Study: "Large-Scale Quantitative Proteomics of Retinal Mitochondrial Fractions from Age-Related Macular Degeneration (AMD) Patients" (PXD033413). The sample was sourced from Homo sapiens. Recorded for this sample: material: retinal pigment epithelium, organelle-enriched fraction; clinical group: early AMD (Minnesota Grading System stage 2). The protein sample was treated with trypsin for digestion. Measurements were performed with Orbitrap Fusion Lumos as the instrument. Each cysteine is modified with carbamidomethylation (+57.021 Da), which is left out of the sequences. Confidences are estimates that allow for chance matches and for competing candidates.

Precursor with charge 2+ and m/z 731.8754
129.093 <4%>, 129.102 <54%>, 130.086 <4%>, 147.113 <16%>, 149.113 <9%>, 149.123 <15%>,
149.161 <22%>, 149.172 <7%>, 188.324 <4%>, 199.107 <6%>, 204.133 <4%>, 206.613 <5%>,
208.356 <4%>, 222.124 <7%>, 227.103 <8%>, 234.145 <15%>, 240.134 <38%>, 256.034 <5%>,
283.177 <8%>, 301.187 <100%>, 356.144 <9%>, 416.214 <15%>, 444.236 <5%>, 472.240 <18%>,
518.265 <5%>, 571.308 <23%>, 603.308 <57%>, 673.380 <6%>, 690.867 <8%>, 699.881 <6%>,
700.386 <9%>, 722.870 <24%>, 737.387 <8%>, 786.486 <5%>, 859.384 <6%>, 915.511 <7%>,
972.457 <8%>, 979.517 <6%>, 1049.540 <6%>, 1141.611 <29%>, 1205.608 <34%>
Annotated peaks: y1-18 129.102, y1-17 130.086, y1 147.113, y2 234.145, b2-18 240.134, PEE internal 356.144, EIKM[+15.9949] internal 518.265, y10-64^2 571.308, y10^2 603.308, precursor-64^2 699.881, precursor-64^2+i 700.386, precursor-18^2 722.870, y6 737.387, y8-64 915.511, y8 979.517, y10-64 1141.611, y10 1205.608
Best match: EKPEEIKM[+15.9949]DISK [fairly confident]
Formula: C62H107N15O23S | Error: -1.5 ppm | Share of listed intensity explained: 55% | Bonds covered: 5 of 11 | Protein's organism: Homo sapiens | Neutral mass: 1461.736 Da | Stretches of unproven order: E1-K2, P3-E4, E5-I6, K7-I10